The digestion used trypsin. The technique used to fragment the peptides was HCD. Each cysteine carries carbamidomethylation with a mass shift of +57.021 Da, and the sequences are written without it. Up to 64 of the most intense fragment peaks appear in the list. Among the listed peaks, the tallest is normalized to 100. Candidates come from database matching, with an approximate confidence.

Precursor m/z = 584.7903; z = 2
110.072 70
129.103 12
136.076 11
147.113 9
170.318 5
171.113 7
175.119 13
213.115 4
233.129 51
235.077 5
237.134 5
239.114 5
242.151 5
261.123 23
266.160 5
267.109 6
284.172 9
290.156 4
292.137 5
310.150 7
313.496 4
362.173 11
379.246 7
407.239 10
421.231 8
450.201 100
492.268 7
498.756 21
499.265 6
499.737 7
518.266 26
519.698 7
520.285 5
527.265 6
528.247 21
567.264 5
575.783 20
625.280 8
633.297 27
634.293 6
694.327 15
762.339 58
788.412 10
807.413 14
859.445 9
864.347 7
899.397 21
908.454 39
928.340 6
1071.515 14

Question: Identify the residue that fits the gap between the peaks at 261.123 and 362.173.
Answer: With a residue mass of 101.048, threonine (T) matches the gap of 101.050.

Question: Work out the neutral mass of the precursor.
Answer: It comes to 1167.566 Da, via (m/z − 1.00728) × 2.

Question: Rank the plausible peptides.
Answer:
  PYTLSDAHHK [secure, 99%]

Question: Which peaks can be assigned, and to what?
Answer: 110.072 -> immonium H; 129.103 -> y1-H2O; 136.076 -> immonium Y; 147.113 -> y1; 233.129 -> a2; 261.123 -> b2; 266.160 -> y2-H2O; 284.172 -> y2; 362.173 -> b3; 421.231 -> y3; 492.268 -> y4; 575.783 -> p-H2O^2+; 694.327 -> y6; 807.413 -> y7; 908.454 -> y8; 1071.515 -> y9
Apparently also in the isolation window: LGVHEDTQNR [z=2] - 171.113 -> b2; 175.119 -> y1; 407.239 -> b4; 518.266 -> y4; 633.297 -> y5; 762.339 -> y6; 899.397 -> y7